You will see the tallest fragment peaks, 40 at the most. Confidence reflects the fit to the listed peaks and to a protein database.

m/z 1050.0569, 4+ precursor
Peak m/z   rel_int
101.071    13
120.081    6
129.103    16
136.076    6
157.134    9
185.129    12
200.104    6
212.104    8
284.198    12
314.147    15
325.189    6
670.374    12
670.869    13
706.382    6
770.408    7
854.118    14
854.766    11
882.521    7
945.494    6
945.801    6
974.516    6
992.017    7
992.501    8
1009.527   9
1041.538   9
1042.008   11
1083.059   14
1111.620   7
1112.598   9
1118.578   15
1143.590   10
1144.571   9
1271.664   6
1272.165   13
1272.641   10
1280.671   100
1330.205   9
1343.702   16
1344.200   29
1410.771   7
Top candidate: ALVMKPIETQLDAQVPNLAFAEENIAIKDDLMGRDSLK
ID confidence: 90%
Modified residues: none; Chemical formula: C184H306N48O59S2; Explained intensity: 61%; Taxon: Nitratidesulfovibrio vulgaris; Observed mass: 4196.198 Da; Residues whose order the peaks leave open: A1-L2, M4-E8, T9-Q10, L11-D12, P16-L18, A21-K38
Interpreted peaks: 101.07 (immonium Q), 120.08 (immonium F), 129.10 (y1-H2O+), 157.13 (a2+), 185.13 (b2+), 200.10 (internal AQ), 212.10 (internal PN), 284.20 (b3+), 325.19 (internal QVP), 670.37 (b12++), 854.12 (y23+++), 882.52 (b8+), 1009.53 (y18++), 1083.06 (y19++), 1111.62 (b10+), 1118.58 (y20++), 1271.66 (y23-H2O++), 1272.17 (y23-NH3++), 1280.67 (y23++), 1330.21 (y24++), 1410.77 (b13+)

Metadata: Organisms in this study: Nitratidesulfovibrio vulgaris str. Hildenborough and Methanococcus maripaludis S2. Recorded for this sample: material: whole cells; medium: CCMA medium, anaerobic, 37 °C; time: stationary phase. Cleavage enzyme: trypsin. These are HCD spectra acquired on Orbitrap Exploris 480.